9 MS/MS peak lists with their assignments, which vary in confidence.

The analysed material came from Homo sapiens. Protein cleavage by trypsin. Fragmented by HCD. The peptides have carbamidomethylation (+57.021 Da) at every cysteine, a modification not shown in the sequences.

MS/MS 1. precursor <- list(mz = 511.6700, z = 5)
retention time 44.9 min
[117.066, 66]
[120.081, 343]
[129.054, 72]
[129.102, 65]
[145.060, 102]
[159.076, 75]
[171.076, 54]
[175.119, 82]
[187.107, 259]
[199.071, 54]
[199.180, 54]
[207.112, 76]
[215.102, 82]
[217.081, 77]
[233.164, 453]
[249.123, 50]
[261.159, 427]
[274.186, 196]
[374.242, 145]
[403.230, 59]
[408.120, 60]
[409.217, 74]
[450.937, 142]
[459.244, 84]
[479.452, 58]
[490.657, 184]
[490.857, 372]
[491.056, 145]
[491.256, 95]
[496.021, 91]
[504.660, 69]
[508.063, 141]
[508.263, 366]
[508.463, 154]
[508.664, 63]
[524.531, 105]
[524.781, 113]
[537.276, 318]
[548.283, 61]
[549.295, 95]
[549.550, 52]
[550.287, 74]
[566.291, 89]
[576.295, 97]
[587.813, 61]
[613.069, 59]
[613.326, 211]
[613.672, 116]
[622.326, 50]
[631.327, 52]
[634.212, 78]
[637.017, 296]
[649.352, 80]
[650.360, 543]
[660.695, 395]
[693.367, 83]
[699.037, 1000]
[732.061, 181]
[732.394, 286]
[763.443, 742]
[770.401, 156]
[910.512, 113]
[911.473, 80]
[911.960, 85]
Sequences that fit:
* SGTDVDAANLRETFRNLKYEVR 0.90
Molecular formula: C109H176N34O37 | Error: +7.8 ppm | Observed mass: 2553.314 Da
Marked peaks:
[117.066, 66] (a2)
[120.081, 343] (F immonium)
[129.054, 72] (?)
[129.102, 65] (?)
[145.060, 102] (b2)
[159.076, 75] (?)
[171.076, 54] (?)
[175.119, 82] (y1)
[187.107, 259] (?)
[199.071, 54] (?)
[199.180, 54] (?)
[207.112, 76] (?)
[215.102, 82] (?)
[217.081, 77] (?)
[233.164, 453] (?)
[249.123, 50] (?)
[261.159, 427] (?)
[274.186, 196] (y2)
[374.242, 145] (?)
[403.230, 59] (y3)
[408.120, 60] (?)
[409.217, 74] (?)
[450.937, 142] (?)
[459.244, 84] (?)
[479.452, 58] (?)
[490.657, 184] (?)
[490.857, 372] (?)
[491.056, 145] (?)
[491.256, 95] (?)
[496.021, 91] (?)
[504.660, 69] (?)
[508.063, 141] (precursor-H2O^5)
[508.263, 366] (precursor-NH3^5)
[508.463, 154] (precursor-NH3^5 M+1)
[508.664, 63] (precursor-NH3^5 M+2)
[524.531, 105] (?)
[524.781, 113] (?)
[537.276, 318] (?)
[548.283, 61] (y4-H2O)
[549.295, 95] (?)
[549.550, 52] (?)
[550.287, 74] (?)
[566.291, 89] (y4)
[576.295, 97] (?)
[587.813, 61] (?)
[613.069, 59] (?)
[613.326, 211] (?)
[613.672, 116] (?)
[622.326, 50] (?)
[631.327, 52] (?)
[634.212, 78] (?)
[637.017, 296] (y15+++)
[649.352, 80] (?)
[650.360, 543] (?)
[660.695, 395] (y16+++)
[693.367, 83] (?)
[699.037, 1000] (y17+++)
[732.061, 181] (y18+++)
[732.394, 286] (y18+++ M+1)
[763.443, 742] (?)
[770.401, 156] (y19+++)
[910.512, 113] (?)
[911.473, 80] (?)
[911.960, 85] (?)

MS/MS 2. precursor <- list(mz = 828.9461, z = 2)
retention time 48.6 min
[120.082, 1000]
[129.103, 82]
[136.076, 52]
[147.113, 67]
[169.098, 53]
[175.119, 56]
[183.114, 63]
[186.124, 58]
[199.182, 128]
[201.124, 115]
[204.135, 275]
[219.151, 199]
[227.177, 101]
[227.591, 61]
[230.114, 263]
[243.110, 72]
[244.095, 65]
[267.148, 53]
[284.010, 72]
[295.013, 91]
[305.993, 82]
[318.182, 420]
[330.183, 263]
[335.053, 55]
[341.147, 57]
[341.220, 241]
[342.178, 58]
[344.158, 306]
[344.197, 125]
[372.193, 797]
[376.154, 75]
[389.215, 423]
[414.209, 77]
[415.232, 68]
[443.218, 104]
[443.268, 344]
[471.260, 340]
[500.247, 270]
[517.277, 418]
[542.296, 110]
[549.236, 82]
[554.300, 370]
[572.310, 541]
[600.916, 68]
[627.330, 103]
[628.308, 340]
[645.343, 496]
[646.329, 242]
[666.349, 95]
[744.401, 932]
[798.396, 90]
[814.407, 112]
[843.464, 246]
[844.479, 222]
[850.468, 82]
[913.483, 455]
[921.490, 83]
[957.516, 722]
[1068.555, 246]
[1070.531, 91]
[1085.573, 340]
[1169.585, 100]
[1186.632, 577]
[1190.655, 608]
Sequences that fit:
* [Gln->pyro-Glu]-QLFVTQNVVQQANGK 0.99
Molecular formula: C73H117N21O23 | Error: +8.8 ppm | Observed mass: 1655.878 Da
Marked peaks:
[120.082, 1000] (F immonium)
[129.103, 82] (y1-H2O)
[136.076, 52] (?)
[147.113, 67] (y1)
[169.098, 53] (?)
[175.119, 56] (?)
[183.114, 63] (VT-H2O internal)
[186.124, 58] (y2-H2O)
[199.182, 128] (?)
[201.124, 115] (VT internal)
[204.135, 275] (y2)
[219.151, 199] (?)
[227.177, 101] (?)
[227.591, 61] (?)
[230.114, 263] (TQ internal)
[243.110, 72] (QN internal)
[244.095, 65] (?)
[267.148, 53] (?)
[284.010, 72] (?)
[295.013, 91] (?)
[305.993, 82] (?)
[318.182, 420] (y3)
[330.183, 263] (?)
[335.053, 55] (?)
[341.147, 57] (?)
[341.220, 241] (?)
[342.178, 58] (QNV internal)
[344.158, 306] (TQN internal)
[344.197, 125] (a3)
[372.193, 797] (b3)
[376.154, 75] (?)
[389.215, 423] (y4)
[414.209, 77] (?)
[415.232, 68] (?)
[443.218, 104] (?)
[443.268, 344] (a4)
[471.260, 340] (b4)
[500.247, 270] (y5-NH3)
[517.277, 418] (y5)
[542.296, 110] (?)
[549.236, 82] (?)
[554.300, 370] (b5-H2O)
[572.310, 541] (b5)
[600.916, 68] (?)
[627.330, 103] (?)
[628.308, 340] (y6-NH3)
[645.343, 496] (y6)
[646.329, 242] (?)
[666.349, 95] (?)
[744.401, 932] (y7)
[798.396, 90] (?)
[814.407, 112] (b7)
[843.464, 246] (y8)
[844.479, 222] (?)
[850.468, 82] (?)
[913.483, 455] (b8)
[921.490, 83] (?)
[957.516, 722] (y9)
[1068.555, 246] (y10-NH3)
[1070.531, 91] (?)
[1085.573, 340] (y10)
[1169.585, 100] (y11-NH3)
[1186.632, 577] (y11)
[1190.655, 608] (?)

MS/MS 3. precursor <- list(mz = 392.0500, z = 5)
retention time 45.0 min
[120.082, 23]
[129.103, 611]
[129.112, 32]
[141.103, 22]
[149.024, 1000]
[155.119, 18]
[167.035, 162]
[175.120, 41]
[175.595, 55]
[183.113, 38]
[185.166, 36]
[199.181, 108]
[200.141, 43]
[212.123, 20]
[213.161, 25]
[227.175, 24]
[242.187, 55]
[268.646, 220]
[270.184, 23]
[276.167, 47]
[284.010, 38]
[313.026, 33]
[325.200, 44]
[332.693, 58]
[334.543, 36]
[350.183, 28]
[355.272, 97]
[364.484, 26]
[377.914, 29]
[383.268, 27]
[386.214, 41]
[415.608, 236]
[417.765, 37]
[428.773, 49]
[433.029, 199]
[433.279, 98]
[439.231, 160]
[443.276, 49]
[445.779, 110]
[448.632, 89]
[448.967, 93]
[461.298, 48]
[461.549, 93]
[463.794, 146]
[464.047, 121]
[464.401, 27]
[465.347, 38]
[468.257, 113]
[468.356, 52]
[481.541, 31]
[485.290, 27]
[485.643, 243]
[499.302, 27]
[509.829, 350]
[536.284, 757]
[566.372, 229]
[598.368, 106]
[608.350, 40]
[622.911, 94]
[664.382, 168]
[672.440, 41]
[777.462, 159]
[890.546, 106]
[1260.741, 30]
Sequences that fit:
* NIRTQVLIKLIKPYTR 0.99
Molecular formula: C90H158N26O22 | Error: +4.7 ppm | Observed mass: 1955.214 Da
Marked peaks:
[120.082, 23] (?)
[129.103, 611] (?)
[129.112, 32] (?)
[141.103, 22] (?)
[149.024, 1000] (?)
[155.119, 18] (?)
[167.035, 162] (?)
[175.120, 41] (y1)
[175.595, 55] (?)
[183.113, 38] (?)
[185.166, 36] (VL-CO internal)
[199.181, 108] (LI-CO internal)
[200.141, 43] (a2)
[212.123, 20] (?)
[213.161, 25] (VL internal)
[227.175, 24] (LI internal)
[242.187, 55] (IK internal)
[268.646, 220] (y4++)
[270.184, 23] (?)
[276.167, 47] (y2)
[284.010, 38] (?)
[313.026, 33] (?)
[325.200, 44] (?)
[332.693, 58] (y5++)
[334.543, 36] (?)
[350.183, 28] (?)
[355.272, 97] (LIK internal)
[364.484, 26] (?)
[377.914, 29] (y9+++)
[383.268, 27] (?)
[386.214, 41] (RTQ internal)
[415.608, 236] (y10+++)
[417.765, 37] (?)
[428.773, 49] (?)
[433.029, 199] (?)
[433.279, 98] (?)
[439.231, 160] (y3)
[443.276, 49] (?)
[445.779, 110] (y7++)
[448.632, 89] (y11+++)
[448.967, 93] (y11+++ M+1)
[461.298, 48] (?)
[461.549, 93] (?)
[463.794, 146] (?)
[464.047, 121] (?)
[464.401, 27] (?)
[465.347, 38] (?)
[468.257, 113] (b4-NH3)
[468.356, 52] (LIKL internal)
[481.541, 31] (?)
[485.290, 27] (b4)
[485.643, 243] (?)
[499.302, 27] (IRTQ internal)
[509.829, 350] (y8++)
[536.284, 757] (y4)
[566.372, 229] (y9++)
[598.368, 106] (?)
[608.350, 40] (?)
[622.911, 94] (y10++)
[664.382, 168] (y5)
[672.440, 41] (y11++)
[777.462, 159] (y6)
[890.546, 106] (y7)
[1260.741, 30] (?)

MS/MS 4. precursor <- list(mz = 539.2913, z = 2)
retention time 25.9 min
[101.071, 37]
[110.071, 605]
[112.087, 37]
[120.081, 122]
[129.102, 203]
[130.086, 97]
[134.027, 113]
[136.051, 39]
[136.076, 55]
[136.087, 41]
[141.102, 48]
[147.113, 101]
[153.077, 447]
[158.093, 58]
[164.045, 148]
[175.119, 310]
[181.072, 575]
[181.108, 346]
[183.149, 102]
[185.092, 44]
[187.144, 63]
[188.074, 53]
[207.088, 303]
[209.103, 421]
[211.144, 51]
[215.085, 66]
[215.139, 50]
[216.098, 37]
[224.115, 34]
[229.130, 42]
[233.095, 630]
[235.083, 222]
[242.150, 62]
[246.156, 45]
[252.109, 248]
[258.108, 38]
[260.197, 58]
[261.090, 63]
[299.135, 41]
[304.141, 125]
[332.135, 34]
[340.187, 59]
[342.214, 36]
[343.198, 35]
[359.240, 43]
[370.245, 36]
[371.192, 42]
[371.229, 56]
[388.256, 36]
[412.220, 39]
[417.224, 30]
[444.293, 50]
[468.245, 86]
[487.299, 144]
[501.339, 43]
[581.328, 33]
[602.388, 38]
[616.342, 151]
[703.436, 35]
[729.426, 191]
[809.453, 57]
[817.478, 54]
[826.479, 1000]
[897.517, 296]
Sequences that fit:
* [Carbamyl]-HAPIEQLAR 0.99
Molecular formula: C46H76N16O14 | Error: -4.3 ppm | Observed mass: 1076.568 Da
Marked peaks:
[101.071, 37] (Q immonium)
[110.071, 605] (H immonium)
[112.087, 37] (R-NH3 immonium)
[120.081, 122] (?)
[129.102, 203] (?)
[130.086, 97] (?)
[134.027, 113] (?)
[136.051, 39] (?)
[136.076, 55] (?)
[136.087, 41] (?)
[141.102, 48] (?)
[147.113, 101] (?)
[153.077, 447] (a1)
[158.093, 58] (y1-NH3)
[164.045, 148] (?)
[175.119, 310] (y1)
[181.072, 575] (b1)
[181.108, 346] (?)
[183.149, 102] (PI-CO internal)
[185.092, 44] (?)
[187.144, 63] (?)
[188.074, 53] (?)
[207.088, 303] (?)
[209.103, 421] (?)
[211.144, 51] (PI internal)
[215.085, 66] (?)
[215.139, 50] (?)
[216.098, 37] (?)
[224.115, 34] (a2)
[229.130, 42] (y2-NH3)
[233.095, 630] (?)
[235.083, 222] (?)
[242.150, 62] (QL internal)
[246.156, 45] (y2)
[252.109, 248] (b2)
[258.108, 38] (EQ internal)
[260.197, 58] (?)
[261.090, 63] (?)
[299.135, 41] (?)
[304.141, 125] (?)
[332.135, 34] (?)
[340.187, 59] (PIE internal)
[342.214, 36] (y3-NH3)
[343.198, 35] (?)
[359.240, 43] (y3)
[370.245, 36] (?)
[371.192, 42] (IEQ internal)
[371.229, 56] (?)
[388.256, 36] (?)
[412.220, 39] (?)
[417.224, 30] (?)
[444.293, 50] (?)
[468.245, 86] (PIEQ internal)
[487.299, 144] (y4)
[501.339, 43] (?)
[581.328, 33] (PIEQL internal)
[602.388, 38] (?)
[616.342, 151] (y5)
[703.436, 35] (?)
[729.426, 191] (y6)
[809.453, 57] (y7-NH3)
[817.478, 54] (?)
[826.479, 1000] (y7)
[897.517, 296] (y8)

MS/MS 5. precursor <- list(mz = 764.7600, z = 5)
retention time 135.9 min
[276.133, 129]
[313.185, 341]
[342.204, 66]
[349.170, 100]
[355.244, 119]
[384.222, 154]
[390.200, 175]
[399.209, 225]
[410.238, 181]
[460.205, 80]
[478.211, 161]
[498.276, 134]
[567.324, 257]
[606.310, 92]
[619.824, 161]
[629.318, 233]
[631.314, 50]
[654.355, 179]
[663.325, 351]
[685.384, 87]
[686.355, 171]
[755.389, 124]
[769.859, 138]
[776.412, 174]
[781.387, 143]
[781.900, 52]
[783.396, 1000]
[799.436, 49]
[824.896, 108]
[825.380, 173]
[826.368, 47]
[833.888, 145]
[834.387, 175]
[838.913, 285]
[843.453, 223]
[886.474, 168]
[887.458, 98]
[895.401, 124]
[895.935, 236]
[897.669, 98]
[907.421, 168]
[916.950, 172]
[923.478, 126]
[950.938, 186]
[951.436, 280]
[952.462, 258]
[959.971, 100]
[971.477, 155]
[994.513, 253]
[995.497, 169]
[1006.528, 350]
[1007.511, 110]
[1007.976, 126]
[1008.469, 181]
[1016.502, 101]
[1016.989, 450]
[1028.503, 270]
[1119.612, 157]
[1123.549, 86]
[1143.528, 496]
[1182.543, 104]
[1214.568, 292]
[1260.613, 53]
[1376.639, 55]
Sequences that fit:
* VVRPDSELGERPPEDNQSFQYDHEAFLGKEDSK at M+1 0.45
* VVRPDSELGERPPEDNQSFQ[Deamidated]YDHEAFLGKEDSK 0.25
* VVRPDSELGERPPEDNQ[Deamidated]SFQYDHEAFLGKEDSK 0.20
Observed mass: 3818.764 Da (M+1 peak)
Marked peaks under the best match:
[276.133, 129] (FQ internal)
[313.185, 341] (?)
[342.204, 66] (?)
[349.170, 100] (y3)
[355.244, 119] (b3)
[384.222, 154] (?)
[390.200, 175] (?)
[399.209, 225] (?)
[410.238, 181] (?)
[460.205, 80] (y4-H2O)
[478.211, 161] (y4)
[498.276, 134] (?)
[567.324, 257] (b5)
[606.310, 92] (y5)
[619.824, 161] (b11++)
[629.318, 233] (?)
[631.314, 50] (?)
[654.355, 179] (b6)
[663.325, 351] (y6)
[685.384, 87] (?)
[686.355, 171] (?)
[755.389, 124] (?)
[769.859, 138] (y13++)
[776.412, 174] (y7)
[781.387, 143] (?)
[781.900, 52] (?)
[783.396, 1000] (b7)
[799.436, 49] (?)
[824.896, 108] (?)
[825.380, 173] (y14-NH3++)
[826.368, 47] (?)
[833.888, 145] (y14++)
[834.387, 175] (y14++ M+1)
[838.913, 285] (b15++)
[843.453, 223] (?)
[886.474, 168] (?)
[887.458, 98] (?)
[895.401, 124] (?)
[895.935, 236] (b16++)
[897.669, 98] (?)
[907.421, 168] (y15++)
[916.950, 172] (?)
[923.478, 126] (y8)
[950.938, 186] (y16++)
[951.436, 280] (b17-NH3++)
[952.462, 258] (?)
[959.971, 100] (b17++)
[971.477, 155] (?)
[994.513, 253] (y9)
[995.497, 169] (?)
[1006.528, 350] (?)
[1007.511, 110] (?)
[1007.976, 126] (?)
[1008.469, 181] (?)
[1016.502, 101] (?)
[1016.989, 450] (?)
[1028.503, 270] (?)
[1119.612, 157] (?)
[1123.549, 86] (y10)
[1143.528, 496] (?)
[1182.543, 104] (?)
[1214.568, 292] (?)
[1260.613, 53] (y11)
[1376.639, 55] (?)

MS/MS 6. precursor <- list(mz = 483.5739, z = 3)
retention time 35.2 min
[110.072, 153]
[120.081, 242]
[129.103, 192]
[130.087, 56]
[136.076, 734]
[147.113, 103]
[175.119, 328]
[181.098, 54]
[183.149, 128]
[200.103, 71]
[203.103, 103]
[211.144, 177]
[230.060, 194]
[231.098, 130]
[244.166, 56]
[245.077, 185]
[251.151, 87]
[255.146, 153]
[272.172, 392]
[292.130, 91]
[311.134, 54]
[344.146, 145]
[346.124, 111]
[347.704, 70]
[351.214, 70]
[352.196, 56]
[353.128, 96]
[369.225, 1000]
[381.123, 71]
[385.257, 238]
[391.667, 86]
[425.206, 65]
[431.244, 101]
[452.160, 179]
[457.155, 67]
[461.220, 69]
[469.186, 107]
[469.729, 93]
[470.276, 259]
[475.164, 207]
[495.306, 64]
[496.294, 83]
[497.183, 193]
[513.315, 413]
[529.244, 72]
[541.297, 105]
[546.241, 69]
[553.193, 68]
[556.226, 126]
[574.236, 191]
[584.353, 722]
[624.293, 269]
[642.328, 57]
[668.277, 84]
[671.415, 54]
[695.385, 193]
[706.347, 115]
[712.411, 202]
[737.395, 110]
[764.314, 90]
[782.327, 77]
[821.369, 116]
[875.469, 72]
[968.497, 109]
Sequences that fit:
* TEDEVYQAQLPR 0.99
Molecular formula: C62H97N17O23 | Error: +3.8 ppm | Observed mass: 1447.700 Da
Marked peaks:
[110.072, 153] (?)
[120.081, 242] (?)
[129.103, 192] (?)
[130.087, 56] (?)
[136.076, 734] (Y immonium)
[147.113, 103] (?)
[175.119, 328] (y1)
[181.098, 54] (?)
[183.149, 128] (LP-CO internal)
[200.103, 71] (QA internal)
[203.103, 103] (a2)
[211.144, 177] (LP internal)
[230.060, 194] (?)
[231.098, 130] (b2)
[244.166, 56] (?)
[245.077, 185] (ED internal)
[251.151, 87] (?)
[255.146, 153] (y2-NH3)
[272.172, 392] (y2)
[292.130, 91] (YQ internal)
[311.134, 54] (?)
[344.146, 145] (DEV internal)
[346.124, 111] (b3)
[347.704, 70] (?)
[351.214, 70] (?)
[352.196, 56] (?)
[353.128, 96] (?)
[369.225, 1000] (?)
[381.123, 71] (?)
[385.257, 238] (y3)
[391.667, 86] (?)
[425.206, 65] (?)
[431.244, 101] (?)
[452.160, 179] (?)
[457.155, 67] (b4-H2O)
[461.220, 69] (?)
[469.186, 107] (?)
[469.729, 93] (?)
[470.276, 259] (?)
[475.164, 207] (b4)
[495.306, 64] (y4-H2O)
[496.294, 83] (?)
[497.183, 193] (?)
[513.315, 413] (y4)
[529.244, 72] (?)
[541.297, 105] (?)
[546.241, 69] (a5)
[553.193, 68] (?)
[556.226, 126] (b5-H2O)
[574.236, 191] (b5)
[584.353, 722] (y5)
[624.293, 269] (?)
[642.328, 57] (?)
[668.277, 84] (?)
[671.415, 54] (?)
[695.385, 193] (y6-NH3)
[706.347, 115] (?)
[712.411, 202] (y6)
[737.395, 110] (?)
[764.314, 90] (?)
[782.327, 77] (?)
[821.369, 116] (?)
[875.469, 72] (y7)
[968.497, 109] (?)

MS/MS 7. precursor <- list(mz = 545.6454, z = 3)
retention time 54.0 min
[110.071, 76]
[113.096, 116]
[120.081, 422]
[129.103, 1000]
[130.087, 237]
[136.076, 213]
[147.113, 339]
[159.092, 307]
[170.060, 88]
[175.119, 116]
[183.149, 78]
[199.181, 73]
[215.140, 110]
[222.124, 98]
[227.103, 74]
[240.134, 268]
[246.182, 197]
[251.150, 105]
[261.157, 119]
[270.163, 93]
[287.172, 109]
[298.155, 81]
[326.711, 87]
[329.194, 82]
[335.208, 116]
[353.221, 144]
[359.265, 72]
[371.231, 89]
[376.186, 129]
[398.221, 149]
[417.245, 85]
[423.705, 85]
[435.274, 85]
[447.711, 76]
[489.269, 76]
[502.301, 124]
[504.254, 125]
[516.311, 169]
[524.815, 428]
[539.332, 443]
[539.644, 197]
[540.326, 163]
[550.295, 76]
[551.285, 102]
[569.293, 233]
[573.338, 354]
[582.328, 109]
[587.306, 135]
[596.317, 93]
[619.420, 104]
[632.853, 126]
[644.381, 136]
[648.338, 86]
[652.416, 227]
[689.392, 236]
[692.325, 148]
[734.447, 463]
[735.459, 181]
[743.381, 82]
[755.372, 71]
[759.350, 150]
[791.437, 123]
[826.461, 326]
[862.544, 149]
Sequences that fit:
* EKLTDWKDFLLVK 0.99
Molecular formula: C78H123N17O21 | Error: +3.9 ppm | Observed mass: 1633.914 Da
Marked peaks:
[110.071, 76] (?)
[113.096, 116] (?)
[120.081, 422] (F immonium)
[129.103, 1000] (y1-H2O)
[130.087, 237] (y1-NH3)
[136.076, 213] (?)
[147.113, 339] (y1)
[159.092, 307] (W immonium)
[170.060, 88] (?)
[175.119, 116] (?)
[183.149, 78] (?)
[199.181, 73] (?)
[215.140, 110] (?)
[222.124, 98] (?)
[227.103, 74] (?)
[240.134, 268] (b2-H2O)
[246.182, 197] (y2)
[251.150, 105] (?)
[261.157, 119] (?)
[270.163, 93] (?)
[287.172, 109] (?)
[298.155, 81] (?)
[326.711, 87] (?)
[329.194, 82] (?)
[335.208, 116] (?)
[353.221, 144] (b3-H2O)
[359.265, 72] (y3)
[371.231, 89] (b3)
[376.186, 129] (DFL internal)
[398.221, 149] (?)
[417.245, 85] (?)
[423.705, 85] (?)
[435.274, 85] (?)
[447.711, 76] (?)
[489.269, 76] (DFLL internal)
[502.301, 124] (?)
[504.254, 125] (?)
[516.311, 169] (?)
[524.815, 428] (y8++)
[539.332, 443] (?)
[539.644, 197] (precursor-H2O+++)
[540.326, 163] (?)
[550.295, 76] (?)
[551.285, 102] (?)
[569.293, 233] (b5-H2O)
[573.338, 354] (?)
[582.328, 109] (y9++)
[587.306, 135] (b5)
[596.317, 93] (?)
[619.420, 104] (y5)
[632.853, 126] (y10++)
[644.381, 136] (?)
[648.338, 86] (?)
[652.416, 227] (?)
[689.392, 236] (y11++)
[692.325, 148] (?)
[734.447, 463] (y6)
[735.459, 181] (?)
[743.381, 82] (?)
[755.372, 71] (b6-H2O)
[759.350, 150] (?)
[791.437, 123] (?)
[826.461, 326] (?)
[862.544, 149] (y7)

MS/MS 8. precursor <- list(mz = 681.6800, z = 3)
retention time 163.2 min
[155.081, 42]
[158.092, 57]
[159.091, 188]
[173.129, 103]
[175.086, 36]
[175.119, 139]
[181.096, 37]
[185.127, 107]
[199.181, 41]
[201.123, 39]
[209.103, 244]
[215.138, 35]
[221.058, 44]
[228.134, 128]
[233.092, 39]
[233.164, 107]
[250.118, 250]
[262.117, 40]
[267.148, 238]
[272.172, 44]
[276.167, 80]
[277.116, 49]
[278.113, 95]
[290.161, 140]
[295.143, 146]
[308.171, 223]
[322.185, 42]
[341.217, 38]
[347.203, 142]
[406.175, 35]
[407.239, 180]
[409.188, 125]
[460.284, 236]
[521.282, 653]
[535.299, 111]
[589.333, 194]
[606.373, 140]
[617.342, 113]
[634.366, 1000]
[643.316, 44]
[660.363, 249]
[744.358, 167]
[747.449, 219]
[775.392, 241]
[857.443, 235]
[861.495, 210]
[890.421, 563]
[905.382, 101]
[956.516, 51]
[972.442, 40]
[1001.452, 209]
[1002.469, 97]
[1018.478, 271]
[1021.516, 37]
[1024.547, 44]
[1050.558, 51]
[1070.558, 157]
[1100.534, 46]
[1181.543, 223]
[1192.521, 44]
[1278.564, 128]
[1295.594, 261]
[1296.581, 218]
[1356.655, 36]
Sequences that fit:
* HAVVNLINYQDDAELATR at M+1 0.90
Molecular formula: C88H140N26O30 | Observed mass: 2042.018 Da (M+1 peak)
Marked peaks:
[155.081, 42] (?)
[158.092, 57] (y1-NH3)
[159.091, 188] (?)
[173.129, 103] (?)
[175.086, 36] (?)
[175.119, 139] (y1)
[181.096, 37] (?)
[185.127, 107] (LA internal)
[199.181, 41] (?)
[201.123, 39] (?)
[209.103, 244] (b2)
[215.138, 35] (?)
[221.058, 44] (?)
[228.134, 128] (NL internal)
[233.092, 39] (?)
[233.164, 107] (?)
[250.118, 250] (NY-CO internal)
[262.117, 40] (?)
[267.148, 238] (?)
[272.172, 44] (?)
[276.167, 80] (y2)
[277.116, 49] (?)
[278.113, 95] (NY internal)
[290.161, 140] (b3-H2O)
[295.143, 146] (?)
[308.171, 223] (b3)
[322.185, 42] (?)
[341.217, 38] (NLI internal)
[347.203, 142] (y3)
[406.175, 35] (?)
[407.239, 180] (b4)
[409.188, 125] (?)
[460.284, 236] (y4)
[521.282, 653] (b5)
[535.299, 111] (?)
[589.333, 194] (y5)
[606.373, 140] (a6)
[617.342, 113] (b6-NH3)
[634.366, 1000] (b6)
[643.316, 44] (?)
[660.363, 249] (y6)
[744.358, 167] (?)
[747.449, 219] (b7)
[775.392, 241] (y7)
[857.443, 235] (?)
[861.495, 210] (b8)
[890.421, 563] (y8)
[905.382, 101] (?)
[956.516, 51] (?)
[972.442, 40] (?)
[1001.452, 209] (y9-NH3)
[1002.469, 97] (?)
[1018.478, 271] (y9)
[1021.516, 37] (precursor++)
[1024.547, 44] (b9)
[1050.558, 51] (?)
[1070.558, 157] (?)
[1100.534, 46] (?)
[1181.543, 223] (y10)
[1192.521, 44] (?)
[1278.564, 128] (y11-NH3)
[1295.594, 261] (y11)
[1296.581, 218] (?)
[1356.655, 36] (?)

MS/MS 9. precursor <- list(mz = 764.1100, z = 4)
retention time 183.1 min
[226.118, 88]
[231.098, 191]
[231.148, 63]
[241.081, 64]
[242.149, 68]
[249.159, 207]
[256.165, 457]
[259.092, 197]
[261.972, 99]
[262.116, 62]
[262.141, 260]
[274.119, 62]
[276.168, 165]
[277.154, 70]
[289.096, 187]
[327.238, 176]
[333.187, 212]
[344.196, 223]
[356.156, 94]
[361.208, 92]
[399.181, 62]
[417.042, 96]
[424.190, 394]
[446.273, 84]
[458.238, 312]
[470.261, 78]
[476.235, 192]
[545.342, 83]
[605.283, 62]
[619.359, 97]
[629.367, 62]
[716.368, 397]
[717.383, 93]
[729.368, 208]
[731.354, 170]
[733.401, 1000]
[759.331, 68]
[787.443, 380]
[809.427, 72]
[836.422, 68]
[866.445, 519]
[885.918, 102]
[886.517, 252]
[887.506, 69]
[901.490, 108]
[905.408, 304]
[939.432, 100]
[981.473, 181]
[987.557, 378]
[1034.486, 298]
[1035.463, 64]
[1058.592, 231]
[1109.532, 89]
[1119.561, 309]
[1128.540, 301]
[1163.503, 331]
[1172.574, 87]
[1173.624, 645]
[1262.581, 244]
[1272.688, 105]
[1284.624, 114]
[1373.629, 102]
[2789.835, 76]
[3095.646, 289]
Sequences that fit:
* KFPVFNPATEEELCQVEEGDKEDVDK at M+1 0.90
Molecular formula: C132H202N32O49S | Observed mass: 3052.411 Da (M+1 peak)
Marked peaks:
[226.118, 88] (?)
[231.098, 191] (?)
[231.148, 63] (?)
[241.081, 64] (?)
[242.149, 68] (?)
[249.159, 207] (?)
[256.165, 457] (?)
[259.092, 197] (?)
[261.972, 99] (?)
[262.116, 62] (?)
[262.141, 260] (y2)
[274.119, 62] (?)
[276.168, 165] (b2)
[277.154, 70] (?)
[289.096, 187] (?)
[327.238, 176] (?)
[333.187, 212] (?)
[344.196, 223] (FPV internal)
[356.156, 94] (?)
[361.208, 92] (y3)
[399.181, 62] (?)
[417.042, 96] (?)
[424.190, 394] (?)
[446.273, 84] (?)
[458.238, 312] (PVFN internal)
[470.261, 78] (?)
[476.235, 192] (y4)
[545.342, 83] (?)
[605.283, 62] (y5)
[619.359, 97] (b5)
[629.367, 62] (?)
[716.368, 397] (b6-NH3)
[717.383, 93] (?)
[729.368, 208] (?)
[731.354, 170] (?)
[733.401, 1000] (b6)
[759.331, 68] (?)
[787.443, 380] (?)
[809.427, 72] (?)
[836.422, 68] (?)
[866.445, 519] (?)
[885.918, 102] (?)
[886.517, 252] (?)
[887.506, 69] (?)
[901.490, 108] (b8)
[905.408, 304] (y8)
[939.432, 100] (?)
[981.473, 181] (?)
[987.557, 378] (?)
[1034.486, 298] (?)
[1035.463, 64] (?)
[1058.592, 231] (?)
[1109.532, 89] (?)
[1119.561, 309] (?)
[1128.540, 301] (?)
[1163.503, 331] (y10)
[1172.574, 87] (?)
[1173.624, 645] (?)
[1262.581, 244] (y11)
[1272.688, 105] (?)
[1284.624, 114] (?)
[1373.629, 102] (?)
[2789.835, 76] (?)
[3095.646, 289] (?)